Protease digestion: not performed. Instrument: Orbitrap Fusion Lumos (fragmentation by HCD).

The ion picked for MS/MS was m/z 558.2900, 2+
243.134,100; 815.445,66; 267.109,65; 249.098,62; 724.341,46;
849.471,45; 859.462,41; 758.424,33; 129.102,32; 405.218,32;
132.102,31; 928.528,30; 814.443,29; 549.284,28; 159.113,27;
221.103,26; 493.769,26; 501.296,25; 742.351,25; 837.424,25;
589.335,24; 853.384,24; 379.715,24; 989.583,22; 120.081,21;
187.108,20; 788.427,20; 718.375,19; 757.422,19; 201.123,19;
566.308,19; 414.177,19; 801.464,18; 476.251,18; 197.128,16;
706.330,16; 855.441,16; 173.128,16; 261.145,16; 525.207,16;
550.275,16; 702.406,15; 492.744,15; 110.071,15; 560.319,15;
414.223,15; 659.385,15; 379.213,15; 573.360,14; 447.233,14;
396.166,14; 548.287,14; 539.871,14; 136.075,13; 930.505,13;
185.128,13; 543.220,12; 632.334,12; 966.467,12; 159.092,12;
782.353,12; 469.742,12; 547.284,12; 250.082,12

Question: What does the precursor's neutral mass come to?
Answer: Using (m/z − 1.00728) × 2, the mass is 1114.565 Da.

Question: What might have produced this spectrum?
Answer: EHFEKAIEL (confidence 0.99)

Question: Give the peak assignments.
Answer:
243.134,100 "y2-H2O"; 815.445,66 "unknown"; 267.109,65 "b2"; 249.098,62 "b2-H2O"; 724.341,46 "b6-H2O";
849.471,45 "y7"; 859.462,41 "unknown"; 758.424,33 "unknown"; 129.102,32 "unknown"; 405.218,32 "unknown";
132.102,31 "y1"; 928.528,30 "unknown"; 814.443,29 "unknown"; 549.284,28 "precursor-H2O(2+)"; 159.113,27 "unknown";
221.103,26 "unknown"; 493.769,26 "y8(2+)"; 501.296,25 "unknown"; 742.351,25 "b6"; 837.424,25 "b7-H2O";
589.335,24 "unknown"; 853.384,24 "unknown"; 379.715,24 "unknown"; 989.583,22 "unknown"; 120.081,21 "imm(F)";
187.108,20 "unknown"; 788.427,20 "unknown"; 718.375,19 "unknown"; 757.422,19 "unknown"; 201.123,19 "unknown";
566.308,19 "unknown"; 414.177,19 "b3"; 801.464,18 "unknown"; 476.251,18 "int. FEKA"; 197.128,16 "unknown";
706.330,16 "unknown"; 855.441,16 "b7"; 173.128,16 "unknown"; 261.145,16 "y2"; 525.207,16 "b4-H2O";
550.275,16 "unknown"; 702.406,15 "y6"; 492.744,15 "b8(2+)"; 110.071,15 "imm(H)"; 560.319,15 "unknown";
414.223,15 "unknown"; 659.385,15 "unknown"; 379.213,15 "unknown"; 573.360,14 "y5"; 447.233,14 "unknown";
396.166,14 "b3-H2O"; 548.287,14 "unknown"; 539.871,14 "unknown"; 136.075,13 "unknown"; 930.505,13 "unknown";
185.128,13 "int. AI"; 543.220,12 "b4"; 632.334,12 "unknown"; 966.467,12 "b8-H2O"; 159.092,12 "unknown";
782.353,12 "unknown"; 469.742,12 "unknown"; 547.284,12 "unknown"; 250.082,12 "unknown"

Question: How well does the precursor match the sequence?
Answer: The calculated value is m/z 558.2902, and the resulting error is -0.4 ppm.

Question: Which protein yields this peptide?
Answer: Regulator of microtubule dynamics protein 1 (RMDN1, Q96DB5), residues 192 to 200.

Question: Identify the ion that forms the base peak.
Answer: The peak at m/z 243.134 is y2-H2O: the last 2 residues (EL), charge 1+ after loss of water.